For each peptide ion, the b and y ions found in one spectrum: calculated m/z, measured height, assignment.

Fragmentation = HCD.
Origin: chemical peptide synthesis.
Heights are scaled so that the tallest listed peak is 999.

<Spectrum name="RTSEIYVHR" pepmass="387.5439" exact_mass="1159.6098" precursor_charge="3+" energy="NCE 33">
<mz_values>156.593 175.119 206.127 258.156 287.658 312.178 345.188 411.246 474.231 574.310 587.315 687.394 750.378</mz_values>
<intensity_values>50 450 20 30 30 350 150 450 999 420 260 30 60</intensity_values>
<assignment>"y2++" "y1+" "y3++" "b2+" "y4++" "y2+" "b3+" "y3+" "b4+" "y4+" "b5+" "y5+" "b6+"</assignment>
</Spectrum>

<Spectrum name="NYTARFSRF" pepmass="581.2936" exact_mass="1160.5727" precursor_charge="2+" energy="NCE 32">
<mz_values>166.086 278.114 322.187 379.161 392.217 409.219 442.741 498.754 524.272 556.288 606.299 840.400 884.474</mz_values>
<intensity_values>291 541 83 208 42 166 166 999 125 458 125 166 83</intensity_values>
<assignment>"y1+" "b2+" "y2+" "b3+" "y6++" "y3+" "y7++" "b8++" "y8++" "y4+" "b5+" "b7+" "y7+"</assignment>
</Spectrum>

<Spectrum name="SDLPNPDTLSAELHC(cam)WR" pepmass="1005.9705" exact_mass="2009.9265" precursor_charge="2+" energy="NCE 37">
<mz_values>175.119 203.066 316.150 361.198 413.203 521.229 658.288 742.851 771.372 900.414 971.452 1040.490 1058.484 1171.568 1272.615 1387.642 1484.695 1598.738 1695.791</mz_values>
<intensity_values>350 130 120 210 150 330 400 100 280 240 390 120 999 390 549 250 969 160 190</intensity_values>
<assignment>"y1+" "b2+" "b3+" "y2+" "b4+" "y3+" "y4+" "y12++" "y5+" "y6+" "y7+" "b10+" "y8+" "y9+" "y10+" "y11+" "y12+" "y13+" "y14+"</assignment>
</Spectrum>

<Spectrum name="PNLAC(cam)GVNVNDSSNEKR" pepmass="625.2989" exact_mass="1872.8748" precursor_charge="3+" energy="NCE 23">
<mz_values>175.119 212.103 303.214 317.169 325.187 360.685 396.224 418.199 432.257 475.220 524.755 546.299 556.255 581.776 613.276 631.310 633.331 659.821 712.345 720.363 739.836 775.355 826.388 831.897 835.390 888.918 925.456 949.433 1048.502 1154.526 1162.545</mz_values>
<intensity_values>70 549 120 20 370 170 250 60 10 120 110 30 120 200 150 60 80 370 160 160 839 999 220 789 160 430 60 280 50 40 60</intensity_values>
<assignment>"y1+" "b2+" "y2+" "y5++" "b3+" "y6++" "b4+" "y7++" "y3+" "y8++" "y9++" "y4+" "b5+" "y10++" "b6+" "y11++" "y5+" "y12++" "b7+" "y6+" "y13++" "y14++" "b8+" "y15++" "y7+" "y16++" "b9+" "y8+" "y9+" "b11+" "y10+"</assignment>
</Spectrum>

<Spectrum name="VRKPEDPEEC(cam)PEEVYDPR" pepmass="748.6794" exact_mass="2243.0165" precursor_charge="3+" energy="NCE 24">
<mz_values>175.119 256.177 272.172 363.201 384.272 476.248 502.738 540.770 550.262 582.753 610.367 620.785 649.330 669.311 725.394 733.833 760.322 778.373 798.354 847.888 907.416 929.420 951.489 986.933 1004.468 1080.532 1164.499 1240.563 1293.542</mz_values>
<intensity_values>10 20 999 20 10 30 60 50 30 20 10 160 30 10 170 40 60 20 70 60 10 20 20 779 140 40 20 40 10</intensity_values>
<assignment>"y1+" "b2+" "y2+" "b6++" "b3+" "b8++" "y8++" "b9++" "y4+" "y9++" "b5+" "b10++" "y5+" "b11++" "b6+" "b12++" "y12++" "y6+" "b13++" "b14++" "y7+" "b15++" "b8+" "b16++" "y8+" "b9+" "y9+" "b10+" "y10+"</assignment>
</Spectrum>

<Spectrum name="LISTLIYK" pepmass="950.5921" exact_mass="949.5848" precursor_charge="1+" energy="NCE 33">
<mz_values>147.113 227.175 310.176 314.207 415.255 423.260 528.339 536.344 637.392 641.423 724.424 837.508</mz_values>
<intensity_values>141 489 510 109 999 402 717 195 152 109 239 33</intensity_values>
<assignment>"y1+" "b2+" "y2+" "b3+" "b4+" "y3+" "b5+" "y4+" "y5+" "b6+" "y6+" "y7+"</assignment>
</Spectrum>

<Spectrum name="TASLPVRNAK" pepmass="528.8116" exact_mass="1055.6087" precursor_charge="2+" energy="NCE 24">
<mz_values>147.113 173.092 260.124 342.711 373.208 399.253 442.769 478.288 488.294 569.329 587.362 684.415 797.499 884.531 910.510</mz_values>
<intensity_values>70 210 210 100 80 90 440 70 10 10 20 999 80 340 100</intensity_values>
<assignment>"y1+" "b2+" "b3+" "y6++" "b4+" "y7++" "y8++" "y9++" "y4+" "b6+" "y5+" "y6+" "y7+" "y8+" "b9+"</assignment>
</Spectrum>

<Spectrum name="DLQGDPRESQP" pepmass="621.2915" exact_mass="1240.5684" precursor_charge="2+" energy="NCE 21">
<mz_values>116.071 229.118 357.177 507.236 529.225 563.760 713.358 828.385 885.406 998.454 1013.465 1126.512</mz_values>
<intensity_values>714 263 384 746 318 834 670 143 768 143 241 999</intensity_values>
<assignment>"y1+" "b2+" "b3+" "y9++" "b5+" "b10++" "y6+" "y7+" "y8+" "b9+" "y9+" "b10+"</assignment>
</Spectrum>